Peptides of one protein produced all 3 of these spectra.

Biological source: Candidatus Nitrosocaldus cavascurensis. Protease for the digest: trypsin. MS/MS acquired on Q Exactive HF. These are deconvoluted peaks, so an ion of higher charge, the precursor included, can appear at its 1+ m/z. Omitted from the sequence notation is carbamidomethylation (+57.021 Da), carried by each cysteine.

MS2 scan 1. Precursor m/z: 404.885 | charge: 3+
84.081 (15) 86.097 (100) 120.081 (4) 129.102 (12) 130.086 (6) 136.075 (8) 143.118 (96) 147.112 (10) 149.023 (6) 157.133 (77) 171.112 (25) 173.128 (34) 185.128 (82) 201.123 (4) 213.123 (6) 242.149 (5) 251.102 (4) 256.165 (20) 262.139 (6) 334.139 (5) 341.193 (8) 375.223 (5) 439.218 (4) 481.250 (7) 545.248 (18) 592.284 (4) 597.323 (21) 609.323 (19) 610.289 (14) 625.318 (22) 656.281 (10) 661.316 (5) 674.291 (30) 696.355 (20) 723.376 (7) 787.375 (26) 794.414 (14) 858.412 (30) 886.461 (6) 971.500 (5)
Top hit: GIALAIEGM(ox)HGK
Reliability: 99%
Assigned peaks: 84.081: imm K-NH3, 86.097: imm L/I, 129.102: y1-H2O+, 130.086: y1-NH3+, 143.118: a2+, 147.112: y1+, 157.133: IA-CO internal, 171.112: b2+, 185.128: IA internal, 242.149: b3+, 256.165: ALA internal, 341.193: y3+, 481.250: y5-CH4SO+, 545.248: y5+, 610.289: y6-CH4SO+, 656.281: y6-H2O+, 674.291: y6+, 723.376: y7-CH4SO+, 787.375: y7+, 794.414: y8-CH4SO+, 858.412: y8+, 971.500: y9+

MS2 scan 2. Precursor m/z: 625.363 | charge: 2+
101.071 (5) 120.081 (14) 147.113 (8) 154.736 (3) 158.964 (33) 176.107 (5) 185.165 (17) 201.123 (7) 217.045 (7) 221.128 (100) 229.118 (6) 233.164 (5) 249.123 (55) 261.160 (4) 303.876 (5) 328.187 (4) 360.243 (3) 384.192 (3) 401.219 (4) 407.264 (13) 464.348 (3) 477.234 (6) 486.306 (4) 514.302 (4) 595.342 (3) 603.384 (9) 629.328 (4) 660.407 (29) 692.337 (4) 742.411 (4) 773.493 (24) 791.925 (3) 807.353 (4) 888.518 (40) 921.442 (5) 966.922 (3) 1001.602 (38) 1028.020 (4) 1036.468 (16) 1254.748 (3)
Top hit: TFIDLGPVFIK
Reliability: 99%
Assigned peaks: 120.081: imm F, 147.113: y1+, 201.123: ID-CO internal, 221.128: a2+, 229.118: ID internal, 233.164: FI-CO internal, 249.123: b2+, 261.160: FI internal, 401.219: GPVF internal, 407.264: y3+, 477.234: b4+, 603.384: y5+, 629.328: b6-H2O+, 660.407: y6+, 773.493: y7+, 888.518: y8+, 1001.602: y9+

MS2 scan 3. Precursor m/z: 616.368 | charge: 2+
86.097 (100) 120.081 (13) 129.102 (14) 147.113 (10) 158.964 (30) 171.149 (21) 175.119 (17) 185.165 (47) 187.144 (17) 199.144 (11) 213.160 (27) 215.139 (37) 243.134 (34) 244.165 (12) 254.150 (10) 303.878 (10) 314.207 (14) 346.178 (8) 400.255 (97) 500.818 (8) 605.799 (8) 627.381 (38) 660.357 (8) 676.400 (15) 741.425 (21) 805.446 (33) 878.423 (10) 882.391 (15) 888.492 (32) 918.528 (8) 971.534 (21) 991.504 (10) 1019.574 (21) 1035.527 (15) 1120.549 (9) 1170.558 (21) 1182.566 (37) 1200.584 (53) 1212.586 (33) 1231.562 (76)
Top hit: VLTLEYIPGVK
Reliability: 99%
Assigned peaks: 86.097: imm L/I, 129.102: y1-H2O+, 147.113: y1+, 185.165: a2+, 213.160: b2+, 254.150: PGV internal, 314.207: b3+, 400.255: y4+, 676.400: y6+, 805.446: y7+, 918.528: y8+, 1019.574: y9+

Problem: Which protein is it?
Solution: ABC-1 domain-containing protein (NCAV_0011, A0A2K5ANJ2).

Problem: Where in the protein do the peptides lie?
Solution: TFIDLGPVFIK (65-75), VLTLEYIPGVK (241-251), GIALAIEGMHGK (359-370).

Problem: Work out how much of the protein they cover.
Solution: 6% of the protein: 34 of 544 residues.